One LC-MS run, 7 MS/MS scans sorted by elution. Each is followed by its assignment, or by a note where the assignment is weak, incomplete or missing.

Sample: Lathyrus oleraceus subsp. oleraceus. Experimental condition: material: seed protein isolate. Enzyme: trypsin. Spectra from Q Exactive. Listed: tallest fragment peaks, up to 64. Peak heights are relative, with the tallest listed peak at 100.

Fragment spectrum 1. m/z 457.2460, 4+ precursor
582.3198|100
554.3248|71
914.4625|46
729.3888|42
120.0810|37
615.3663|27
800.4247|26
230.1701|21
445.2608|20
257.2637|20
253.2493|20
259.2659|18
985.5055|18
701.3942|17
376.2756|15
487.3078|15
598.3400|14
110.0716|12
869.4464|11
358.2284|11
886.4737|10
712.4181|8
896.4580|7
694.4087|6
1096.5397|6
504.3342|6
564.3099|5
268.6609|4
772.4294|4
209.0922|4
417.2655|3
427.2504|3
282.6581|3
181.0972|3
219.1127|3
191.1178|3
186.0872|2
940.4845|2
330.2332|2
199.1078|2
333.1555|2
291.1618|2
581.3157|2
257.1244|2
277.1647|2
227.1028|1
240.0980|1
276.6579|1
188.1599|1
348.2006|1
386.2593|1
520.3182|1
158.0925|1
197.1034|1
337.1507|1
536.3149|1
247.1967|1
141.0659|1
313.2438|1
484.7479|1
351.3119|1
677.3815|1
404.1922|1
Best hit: not identified

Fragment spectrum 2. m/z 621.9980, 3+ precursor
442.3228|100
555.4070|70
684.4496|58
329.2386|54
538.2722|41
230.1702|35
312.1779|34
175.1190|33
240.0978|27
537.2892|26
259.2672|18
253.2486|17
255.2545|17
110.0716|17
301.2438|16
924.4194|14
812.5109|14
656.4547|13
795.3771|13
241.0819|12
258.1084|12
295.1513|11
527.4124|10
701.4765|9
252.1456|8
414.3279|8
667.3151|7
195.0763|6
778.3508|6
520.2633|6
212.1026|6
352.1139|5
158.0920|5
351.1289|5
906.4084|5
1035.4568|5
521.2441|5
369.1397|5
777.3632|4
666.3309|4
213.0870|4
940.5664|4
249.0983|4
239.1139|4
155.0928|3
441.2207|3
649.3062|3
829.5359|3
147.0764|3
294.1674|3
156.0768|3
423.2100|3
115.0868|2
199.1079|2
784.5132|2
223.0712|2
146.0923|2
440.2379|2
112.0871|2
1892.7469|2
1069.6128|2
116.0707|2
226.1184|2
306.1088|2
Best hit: [+229.1629]-VLLEQQEQEPQ[+0.9840]HR [0.90]
Modified residues: a TMT 6/10/11-plex tag on the N-terminus and deamidation on Q11; Calculated mass: 1862.9689 Da
Peak labels:
442.3228|100 = b(2)
555.4070|70 = b(3)
684.4496|58 = b(4)
329.2386|54 = b(1)
538.2722|41 = y(4)
230.1702|35 = intact tag
312.1779|34 = y(2)
175.1190|33 = y(1)
240.0978|27 = EQ-H2O internal
537.2892|26 = unknown
259.2672|18 = unknown
253.2486|17 = unknown
255.2545|17 = unknown
110.0716|17 = imm(H)
301.2438|16 = a(1)
924.4194|14 = y(7)
812.5109|14 = b(5)
656.4547|13 = a(4)
795.3771|13 = y(6)
241.0819|12 = unknown
258.1084|12 = EQ internal
295.1513|11 = y(2)-NH3
527.4124|10 = a(3)
701.4765|9 = unknown
252.1456|8 = unknown
414.3279|8 = a(2)
667.3151|7 = y(5)
195.0763|6 = unknown
778.3508|6 = y(6)-NH3
520.2633|6 = y(4)-H2O
212.1026|6 = unknown
352.1139|5 = unknown
158.0920|5 = y(1)-NH3
351.1289|5 = unknown
906.4084|5 = y(7)-H2O
1035.4568|5 = y(8)-NH3
521.2441|5 = y(4)-NH3
369.1397|5 = unknown
777.3632|4 = y(6)-H2O
666.3309|4 = unknown
213.0870|4 = unknown
940.5664|4 = b(6)
249.0983|4 = unknown
239.1139|4 = unknown
155.0928|3 = unknown
441.2207|3 = y(3)
649.3062|3 = y(5)-H2O
829.5359|3 = unknown
147.0764|3 = unknown
294.1674|3 = y(2)-H2O
156.0768|3 = unknown
423.2100|3 = y(3)-H2O
115.0868|2 = unknown
199.1079|2 = unknown
784.5132|2 = a(5)
223.0712|2 = unknown
146.0923|2 = unknown
440.2379|2 = unknown
112.0871|2 = imm(R-NH3)
1892.7469|2 = unknown
1069.6128|2 = b(7)
116.0707|2 = unknown
226.1184|2 = unknown
306.1088|2 = unknown

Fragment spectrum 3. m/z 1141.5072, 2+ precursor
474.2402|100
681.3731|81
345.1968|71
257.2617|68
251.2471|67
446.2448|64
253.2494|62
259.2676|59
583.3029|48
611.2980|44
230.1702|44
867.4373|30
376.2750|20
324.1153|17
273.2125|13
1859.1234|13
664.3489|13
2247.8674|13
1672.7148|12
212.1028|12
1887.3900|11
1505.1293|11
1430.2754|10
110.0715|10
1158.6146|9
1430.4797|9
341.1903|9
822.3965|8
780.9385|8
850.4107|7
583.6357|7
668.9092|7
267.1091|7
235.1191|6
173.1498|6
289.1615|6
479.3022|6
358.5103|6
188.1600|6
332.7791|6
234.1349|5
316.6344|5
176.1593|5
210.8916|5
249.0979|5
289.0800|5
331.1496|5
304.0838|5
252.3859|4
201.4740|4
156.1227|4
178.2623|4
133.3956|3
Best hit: [+229.1629]-DEHPNLC[+45.9877]ESDADC[+45.9877]RK[+229.1629] [0.85]; or something else [0.15]
Peak labels:
474.2402|100 = b(2)
681.3731|81 = y(3)
345.1968|71 = b(1)
257.2617|68 = unknown
251.2471|67 = unknown
446.2448|64 = a(2)
253.2494|62 = unknown
259.2676|59 = unknown
583.3029|48 = a(3)
611.2980|44 = b(3)
230.1702|44 = intact tag
867.4373|30 = y(5)
376.2750|20 = y(1)
324.1153|17 = unknown
273.2125|13 = unknown
1859.1234|13 = unknown
664.3489|13 = y(3)-NH3
2247.8674|13 = unknown
1672.7148|12 = unknown
212.1028|12 = PN internal
1887.3900|11 = unknown
1505.1293|11 = unknown
1430.2754|10 = unknown
110.0715|10 = imm(H)
1158.6146|9 = unknown
1430.4797|9 = unknown
341.1903|9 = unknown
822.3965|8 = b(5)
780.9385|8 = unknown
850.4107|7 = y(5)-NH3
583.6357|7 = unknown
668.9092|7 = unknown
267.1091|7 = EH internal
235.1191|6 = HP internal
173.1498|6 = unknown
289.1615|6 = unknown
479.3022|6 = unknown
358.5103|6 = unknown
188.1600|6 = unknown
332.7791|6 = unknown
234.1349|5 = unknown
316.6344|5 = unknown
176.1593|5 = unknown
210.8916|5 = unknown
249.0979|5 = EH-H2O internal
289.0800|5 = unknown
331.1496|5 = unknown
304.0838|5 = unknown
252.3859|4 = unknown
201.4740|4 = unknown
156.1227|4 = unknown
178.2623|4 = unknown
133.3956|3 = unknown

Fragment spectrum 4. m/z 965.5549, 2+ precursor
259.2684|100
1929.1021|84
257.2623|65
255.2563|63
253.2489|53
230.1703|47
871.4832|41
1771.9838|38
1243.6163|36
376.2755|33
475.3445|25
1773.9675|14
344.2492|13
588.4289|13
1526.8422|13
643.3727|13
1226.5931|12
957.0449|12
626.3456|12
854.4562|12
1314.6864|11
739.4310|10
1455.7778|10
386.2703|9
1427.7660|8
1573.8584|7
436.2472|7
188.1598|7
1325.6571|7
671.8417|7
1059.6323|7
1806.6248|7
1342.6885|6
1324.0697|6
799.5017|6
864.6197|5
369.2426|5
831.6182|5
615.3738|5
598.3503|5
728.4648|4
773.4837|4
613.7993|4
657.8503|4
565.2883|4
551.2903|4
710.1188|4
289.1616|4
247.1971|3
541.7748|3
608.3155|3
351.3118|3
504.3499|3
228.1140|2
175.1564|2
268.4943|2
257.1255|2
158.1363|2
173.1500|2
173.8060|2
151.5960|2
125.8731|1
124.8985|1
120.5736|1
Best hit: [+229.1629]-RQEIN[+0.9840]EENVIVK[+229.1629] [0.98]
Modified residues: a TMT 6/10/11-plex tag on the N-terminus, deamidation on N5 and a TMT 6/10/11-plex tag on K12; Calculated mass: 1929.0937 Da; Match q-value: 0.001
Peak labels:
259.2684|100 = unknown
1929.1021|84 = unknown
257.2623|65 = unknown
255.2563|63 = unknown
253.2489|53 = unknown
230.1703|47 = intact tag
871.4832|41 = b(5)
1771.9838|38 = unknown
1243.6163|36 = b(8)
376.2755|33 = y(1)
475.3445|25 = y(2)
1773.9675|14 = unknown
344.2492|13 = unknown
588.4289|13 = y(3)
1526.8422|13 = y(11)-H2O
643.3727|13 = b(3)
1226.5931|12 = b(8)-NH3
957.0449|12 = prec-NH3 2+
626.3456|12 = b(3)-NH3
854.4562|12 = b(5)-NH3
1314.6864|11 = a(9)
739.4310|10 = b(4)-NH3
1455.7778|10 = b(10)
386.2703|9 = b(1)
1427.7660|8 = a(10)
1573.8584|7 = unknown
436.2472|7 = unknown
188.1598|7 = unknown
1325.6571|7 = b(9)-NH3
671.8417|7 = b(9) 2+
1059.6323|7 = y(7)
1806.6248|7 = unknown
1342.6885|6 = b(9)
1324.0697|6 = unknown
799.5017|6 = unknown
864.6197|5 = unknown
369.2426|5 = unknown
831.6182|5 = unknown
615.3738|5 = a(3)
598.3503|5 = unknown
728.4648|4 = unknown
773.4837|4 = unknown
613.7993|4 = b(8)-NH3 2+
657.8503|4 = unknown
565.2883|4 = b(7) 2+
551.2903|4 = unknown
710.1188|4 = unknown
289.1616|4 = unknown
247.1971|3 = unknown
541.7748|3 = unknown
608.3155|3 = unknown
351.3118|3 = unknown
504.3499|3 = unknown
228.1140|2 = unknown
175.1564|2 = unknown
268.4943|2 = unknown
257.1255|2 = unknown
158.1363|2 = unknown
173.1500|2 = unknown
173.8060|2 = unknown
151.5960|2 = unknown
125.8731|1 = unknown
124.8985|1 = unknown
120.5736|1 = unknown

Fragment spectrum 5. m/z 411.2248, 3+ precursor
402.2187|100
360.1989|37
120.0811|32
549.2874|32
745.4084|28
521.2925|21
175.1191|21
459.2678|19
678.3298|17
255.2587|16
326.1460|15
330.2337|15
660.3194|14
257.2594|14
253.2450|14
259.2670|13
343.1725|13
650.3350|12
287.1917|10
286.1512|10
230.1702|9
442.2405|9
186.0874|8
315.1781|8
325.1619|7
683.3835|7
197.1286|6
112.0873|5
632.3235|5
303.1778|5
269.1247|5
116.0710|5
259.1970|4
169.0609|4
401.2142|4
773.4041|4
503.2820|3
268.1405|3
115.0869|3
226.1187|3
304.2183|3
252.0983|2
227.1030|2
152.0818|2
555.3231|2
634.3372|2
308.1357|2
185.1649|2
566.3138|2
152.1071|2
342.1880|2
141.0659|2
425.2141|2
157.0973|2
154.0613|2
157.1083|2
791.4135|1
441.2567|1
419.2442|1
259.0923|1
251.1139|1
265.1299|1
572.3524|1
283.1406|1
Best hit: [+229.1629]-GDFE[-18.0106]LVGQR [0.90]
Modified residues: a TMT 6/10/11-plex tag on the N-terminus and dehydration on E4; Calculated mass: 1230.6560 Da; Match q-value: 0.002
Peak labels:
402.2187|100 = b(2)
360.1989|37 = y(3)
120.0811|32 = imm(F)
549.2874|32 = b(3)
745.4084|28 = a(5)
521.2925|21 = a(3)
175.1191|21 = y(1)
459.2678|19 = y(4)
678.3298|17 = unknown
255.2587|16 = unknown
326.1460|15 = unknown
330.2337|15 = unknown
660.3194|14 = b(4)
257.2594|14 = unknown
253.2450|14 = unknown
259.2670|13 = unknown
343.1725|13 = y(3)-NH3
650.3350|12 = unknown
287.1917|10 = b(1)
286.1512|10 = y(2)-NH3
230.1702|9 = intact tag
442.2405|9 = y(4)-NH3
186.0874|8 = GQ internal
315.1781|8 = unknown
325.1619|7 = unknown
683.3835|7 = y(6)
197.1286|6 = unknown
112.0873|5 = imm(R-NH3)
632.3235|5 = a(4)
303.1778|5 = y(2)
269.1247|5 = unknown
116.0710|5 = unknown
259.1970|4 = a(1)
169.0609|4 = unknown
401.2142|4 = unknown
773.4041|4 = b(5)
503.2820|3 = unknown
268.1405|3 = unknown
115.0869|3 = unknown
226.1187|3 = unknown
304.2183|3 = unknown
252.0983|2 = unknown
227.1030|2 = unknown
152.0818|2 = unknown
555.3231|2 = y(5)-NH3
634.3372|2 = unknown
308.1357|2 = unknown
185.1649|2 = unknown
566.3138|2 = unknown
152.1071|2 = unknown
342.1880|2 = y(3)-H2O
141.0659|2 = unknown
425.2141|2 = unknown
157.0973|2 = VG internal
154.0613|2 = unknown
157.1083|2 = y(1)-H2O
791.4135|1 = unknown
441.2567|1 = y(4)-H2O
419.2442|1 = unknown
259.0923|1 = unknown
251.1139|1 = unknown
265.1299|1 = unknown
572.3524|1 = y(5)
283.1406|1 = unknown

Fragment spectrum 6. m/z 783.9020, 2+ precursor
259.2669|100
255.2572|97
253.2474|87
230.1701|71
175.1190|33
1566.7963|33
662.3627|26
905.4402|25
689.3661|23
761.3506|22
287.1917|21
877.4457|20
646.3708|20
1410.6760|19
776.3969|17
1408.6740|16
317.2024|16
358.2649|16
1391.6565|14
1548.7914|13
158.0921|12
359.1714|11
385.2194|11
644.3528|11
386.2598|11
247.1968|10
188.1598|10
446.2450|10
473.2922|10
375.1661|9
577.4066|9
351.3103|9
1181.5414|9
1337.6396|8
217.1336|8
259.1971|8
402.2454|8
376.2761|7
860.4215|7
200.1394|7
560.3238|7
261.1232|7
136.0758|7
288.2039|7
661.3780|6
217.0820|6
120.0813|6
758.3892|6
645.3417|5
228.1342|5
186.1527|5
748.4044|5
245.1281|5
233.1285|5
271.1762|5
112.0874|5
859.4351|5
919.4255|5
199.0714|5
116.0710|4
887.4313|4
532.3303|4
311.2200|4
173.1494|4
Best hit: [+229.1629]-GVSSESEP[+15.9949]FNLR [0.75]; or something else [0.25]
Peak labels:
259.2669|100 = unknown
255.2572|97 = unknown
253.2474|87 = unknown
230.1701|71 = intact tag
175.1190|33 = y(1)
1566.7963|33 = prec
662.3627|26 = y(5)
905.4402|25 = b(7)
689.3661|23 = b(5)
761.3506|22 = unknown
287.1917|21 = b(1)
877.4457|20 = a(7)
646.3708|20 = unknown
1410.6760|19 = unknown
776.3969|17 = b(6)
1408.6740|16 = unknown
317.2024|16 = unknown
358.2649|16 = a(2)
1391.6565|14 = unknown
1548.7914|13 = unknown
158.0921|12 = y(1)-NH3
359.1714|11 = unknown
385.2194|11 = y(3)-NH3
644.3528|11 = unknown
386.2598|11 = b(2)
247.1968|10 = unknown
188.1598|10 = unknown
446.2450|10 = unknown
473.2922|10 = b(3)
375.1661|9 = P[+15.9949]FN internal
577.4066|9 = unknown
351.3103|9 = unknown
1181.5414|9 = y(10)
1337.6396|8 = unknown
217.1336|8 = unknown
259.1971|8 = a(1)
402.2454|8 = y(3)
376.2761|7 = unknown
860.4215|7 = y(7)-H2O
200.1394|7 = unknown
560.3238|7 = b(4)
261.1232|7 = unknown
136.0758|7 = unknown
288.2039|7 = y(2)
661.3780|6 = unknown
217.0820|6 = unknown
120.0813|6 = imm(F)
758.3892|6 = b(6)-H2O
645.3417|5 = unknown
228.1342|5 = unknown
186.1527|5 = unknown
748.4044|5 = a(6)
245.1281|5 = unknown
233.1285|5 = unknown
271.1762|5 = y(2)-NH3
112.0874|5 = imm(R-NH3)
859.4351|5 = unknown
919.4255|5 = unknown
199.0714|5 = unknown
116.0710|4 = unknown
887.4313|4 = b(7)-H2O
532.3303|4 = a(4)
311.2200|4 = unknown
173.1494|4 = unknown

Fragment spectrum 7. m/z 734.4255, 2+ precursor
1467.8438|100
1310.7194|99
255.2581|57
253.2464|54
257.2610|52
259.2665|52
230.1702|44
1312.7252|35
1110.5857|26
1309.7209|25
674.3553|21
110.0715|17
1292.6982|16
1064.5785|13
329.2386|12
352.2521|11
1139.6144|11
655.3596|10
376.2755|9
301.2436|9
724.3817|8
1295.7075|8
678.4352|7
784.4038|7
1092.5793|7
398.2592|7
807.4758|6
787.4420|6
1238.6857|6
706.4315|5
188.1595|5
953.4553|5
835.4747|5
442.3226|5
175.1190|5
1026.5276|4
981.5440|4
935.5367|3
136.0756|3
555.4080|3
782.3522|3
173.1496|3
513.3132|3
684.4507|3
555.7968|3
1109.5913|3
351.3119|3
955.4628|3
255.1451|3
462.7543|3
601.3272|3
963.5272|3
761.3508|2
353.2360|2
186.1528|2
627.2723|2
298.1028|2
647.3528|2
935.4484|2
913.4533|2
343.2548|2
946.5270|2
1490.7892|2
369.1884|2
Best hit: [+229.1629]-VLLEEQEK[+229.1629] plus a sodium ion in place of a proton (+21.982 Da), site not determined [0.40]; or something else [0.60]
Peak labels:
1467.8438|100 = prec
1310.7194|99 = unknown
255.2581|57 = unknown
253.2464|54 = unknown
257.2610|52 = unknown
259.2665|52 = unknown
230.1702|44 = intact tag
1312.7252|35 = unknown
1110.5857|26 = unknown
1309.7209|25 = unknown
674.3553|21 = unknown
110.0715|17 = unknown
1292.6982|16 = unknown
1064.5785|13 = a(7)
329.2386|12 = b(1)
352.2521|11 = unknown
1139.6144|11 = y(7)
655.3596|10 = unknown
376.2755|9 = y(1)
301.2436|9 = a(1)
724.3817|8 = unknown
1295.7075|8 = unknown
678.4352|7 = unknown
784.4038|7 = y(4)
1092.5793|7 = b(7)
398.2592|7 = unknown
807.4758|6 = a(5)
787.4420|6 = unknown
1238.6857|6 = unknown
706.4315|5 = unknown
188.1595|5 = unknown
953.4553|5 = unknown
835.4747|5 = b(5)
442.3226|5 = b(2)
175.1190|5 = unknown
1026.5276|4 = y(6)
981.5440|4 = unknown
935.5367|3 = a(6)
136.0756|3 = unknown
555.4080|3 = b(3)
782.3522|3 = unknown
173.1496|3 = unknown
513.3132|3 = unknown
684.4507|3 = b(4)
555.7968|3 = unknown
1109.5913|3 = unknown
351.3119|3 = unknown
955.4628|3 = unknown
255.1451|3 = unknown
462.7543|3 = unknown
601.3272|3 = unknown
963.5272|3 = b(6)
761.3508|2 = unknown
353.2360|2 = unknown
186.1528|2 = unknown
627.2723|2 = unknown
298.1028|2 = unknown
647.3528|2 = unknown
935.4484|2 = unknown
913.4533|2 = y(5)
343.2548|2 = unknown
946.5270|2 = unknown
1490.7892|2 = unknown
369.1884|2 = unknown